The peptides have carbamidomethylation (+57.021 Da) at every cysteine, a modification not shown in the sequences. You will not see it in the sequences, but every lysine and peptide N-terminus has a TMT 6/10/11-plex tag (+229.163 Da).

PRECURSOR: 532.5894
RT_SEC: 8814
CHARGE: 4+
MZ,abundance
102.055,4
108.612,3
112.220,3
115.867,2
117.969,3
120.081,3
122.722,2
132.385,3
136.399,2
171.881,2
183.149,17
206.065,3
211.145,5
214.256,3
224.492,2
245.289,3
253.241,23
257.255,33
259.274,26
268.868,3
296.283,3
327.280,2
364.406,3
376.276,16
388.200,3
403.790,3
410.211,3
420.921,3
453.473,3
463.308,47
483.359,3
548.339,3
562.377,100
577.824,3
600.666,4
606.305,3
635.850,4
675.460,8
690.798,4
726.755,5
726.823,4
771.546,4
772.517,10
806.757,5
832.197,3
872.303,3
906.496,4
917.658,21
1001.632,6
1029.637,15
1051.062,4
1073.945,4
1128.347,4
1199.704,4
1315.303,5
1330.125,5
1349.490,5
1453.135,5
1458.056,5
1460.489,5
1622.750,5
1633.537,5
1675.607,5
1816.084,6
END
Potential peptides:
* KALEEIVNPIVSK 99%
Modifications: only the fixed ones; Formula: C89[13C]12H174N19[15N]3O26; Monoisotopic mass: 2126.3283 Da; Mass error: +0.1 ppm; Cleavages seen: 7 of 12; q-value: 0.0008
Ions assigned:
| m/z | ion |
|---|---|
| 376.276 | y1 |
| 463.308 | y2 |
| 562.377 | y3 |
| 675.460 | y4 |
| 772.517 | y5 |
| 771.546 | b3 |
| 1029.637 | b5 |
| 102.055 | E immonium |

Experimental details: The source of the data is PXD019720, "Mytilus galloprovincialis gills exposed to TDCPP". Sampled organism(s): Mytilus galloprovincialis. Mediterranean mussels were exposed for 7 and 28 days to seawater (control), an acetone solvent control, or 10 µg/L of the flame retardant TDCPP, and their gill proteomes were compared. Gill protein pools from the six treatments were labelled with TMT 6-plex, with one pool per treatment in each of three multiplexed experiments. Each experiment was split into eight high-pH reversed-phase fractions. Recorded for this sample: run type: fraction series; material: gills; mixed conditions: control, solvent control (acetone) and TDCPP 10 µg/L at 7 and 28 days; extract: high pH reversed-phase peptide fraction; fraction: fraction 6. Enzyme used for proteolysis: trypsin. Acquisition was done on LTQ Orbitrap Elite.